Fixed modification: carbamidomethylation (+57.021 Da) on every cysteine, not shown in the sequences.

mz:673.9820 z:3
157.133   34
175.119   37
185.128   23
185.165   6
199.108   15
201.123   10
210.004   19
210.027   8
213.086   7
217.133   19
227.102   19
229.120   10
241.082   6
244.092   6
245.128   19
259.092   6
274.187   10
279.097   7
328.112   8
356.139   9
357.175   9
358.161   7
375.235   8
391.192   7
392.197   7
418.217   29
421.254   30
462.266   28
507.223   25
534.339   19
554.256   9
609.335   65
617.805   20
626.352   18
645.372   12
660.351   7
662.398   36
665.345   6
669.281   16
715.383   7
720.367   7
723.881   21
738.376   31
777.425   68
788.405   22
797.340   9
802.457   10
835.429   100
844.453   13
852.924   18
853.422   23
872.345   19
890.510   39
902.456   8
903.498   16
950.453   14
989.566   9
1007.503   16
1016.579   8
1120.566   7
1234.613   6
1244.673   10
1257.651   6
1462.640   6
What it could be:
* ALEPFFDSYDPEFSSLR | 0.99
Modifications: none
Chemical formula: C94H130N20O30
Precursor error: -1.0 ppm
Bonds covered: 9 of 16
Source protein: H(+)-transporting two-sector ATPase (TGGT1_256970, S7WF08)
Location: 459-475
Species: Toxoplasma gondii
Observed mass: 2018.924 Da
Residues the ladder does not order: A1-L2, E3-F5, F6-Y9, S15-L16
Peaks accounted for:
157.133   34 [a2]
175.119   37 [y1]
185.128   23 [b2]
185.165   6 [n/a]
199.108   15 [n/a]
201.123   10 [n/a]
210.004   19 [n/a]
210.027   8 [n/a]
213.086   7 [n/a]
217.133   19 [n/a]
227.102   19 [n/a]
229.120   10 [n/a]
241.082   6 [n/a]
244.092   6 [n/a]
245.128   19 [n/a]
259.092   6 [n/a]
274.187   10 [n/a]
279.097   7 [n/a]
328.112   8 [n/a]
356.139   9 [n/a]
357.175   9 [n/a]
358.161   7 [n/a]
375.235   8 [y3]
391.192   7 [n/a]
392.197   7 [int PFF]
418.217   29 [y7++]
421.254   30 [n/a]
462.266   28 [y4]
507.223   25 [int PFFD]
534.339   19 [n/a]
554.256   9 [n/a]
609.335   65 [y5]
617.805   20 [n/a]
626.352   18 [n/a]
645.372   12 [n/a]
660.351   7 [n/a]
662.398   36 [n/a]
665.345   6 [n/a]
669.281   16 [n/a]
715.383   7 [n/a]
720.367   7 [y6-H2O]
723.881   21 [n/a]
738.376   31 [y6]
777.425   68 [n/a]
788.405   22 [n/a]
797.340   9 [n/a]
802.457   10 [n/a]
835.429   100 [y7]
844.453   13 [n/a]
852.924   18 [n/a]
853.422   23 [n/a]
872.345   19 [n/a]
890.510   39 [n/a]
902.456   8 [n/a]
903.498   16 [n/a]
950.453   14 [y8]
989.566   9 [n/a]
1007.503   16 [n/a]
1016.579   8 [n/a]
1120.566   7 [n/a]
1234.613   6 [n/a]
1244.673   10 [n/a]
1257.651   6 [n/a]
1462.640   6 [y12]

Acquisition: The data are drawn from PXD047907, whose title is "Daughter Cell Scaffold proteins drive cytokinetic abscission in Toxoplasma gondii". Sample source (organism): Toxoplasma gondii GT1. Sample details: material: tachyzoites. Proteolysis: trypsin. Measurements were performed with Q Exactive as the instrument.